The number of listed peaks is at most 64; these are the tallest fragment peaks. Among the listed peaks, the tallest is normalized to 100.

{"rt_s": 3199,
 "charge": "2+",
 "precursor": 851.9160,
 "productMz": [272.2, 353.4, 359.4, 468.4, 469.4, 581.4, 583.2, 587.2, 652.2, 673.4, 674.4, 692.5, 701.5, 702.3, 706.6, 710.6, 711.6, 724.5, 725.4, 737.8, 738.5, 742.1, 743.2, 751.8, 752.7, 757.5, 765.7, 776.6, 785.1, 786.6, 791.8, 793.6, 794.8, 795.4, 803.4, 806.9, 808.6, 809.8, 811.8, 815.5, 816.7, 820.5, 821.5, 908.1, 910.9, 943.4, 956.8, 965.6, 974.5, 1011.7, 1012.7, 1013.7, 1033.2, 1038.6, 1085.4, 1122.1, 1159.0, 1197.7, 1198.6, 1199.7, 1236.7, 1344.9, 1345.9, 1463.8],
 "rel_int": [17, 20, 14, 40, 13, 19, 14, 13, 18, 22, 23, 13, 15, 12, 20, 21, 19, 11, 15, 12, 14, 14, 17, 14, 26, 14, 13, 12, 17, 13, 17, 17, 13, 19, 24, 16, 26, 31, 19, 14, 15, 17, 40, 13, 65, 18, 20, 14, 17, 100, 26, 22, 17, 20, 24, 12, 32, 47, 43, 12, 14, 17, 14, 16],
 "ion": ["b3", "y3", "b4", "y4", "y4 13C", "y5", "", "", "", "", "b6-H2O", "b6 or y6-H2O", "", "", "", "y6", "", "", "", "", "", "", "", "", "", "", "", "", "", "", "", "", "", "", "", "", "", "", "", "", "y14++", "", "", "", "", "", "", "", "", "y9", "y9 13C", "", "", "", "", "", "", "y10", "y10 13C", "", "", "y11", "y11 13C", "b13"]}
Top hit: AEASFWTAEEIDLSK[Label:13C(6)] (prob. 0.99)
Molecular formula: C70[13C]6H113N17O27
Precursor mass error: -1.1 ppm
Intensity explained: 34%
From protein: Ribonucleoside-diphosphate reductase small chain 1 (RNR2, P09938)
Residues: 103-117
Organism: Saccharomyces cerevisiae

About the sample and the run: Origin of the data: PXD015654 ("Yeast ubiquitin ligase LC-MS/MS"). Taxonomy: Saccharomyces cerevisiae. Experimental condition: material: cells; medium: synthetic complete medium (SILAC light/heavy); time: early logarithmic phase. The digest was prepared with trypsin. MS instrument: LTQ Orbitrap Velos | fragmentation: CID. Fragment m/z values are accurate only to about 0.5.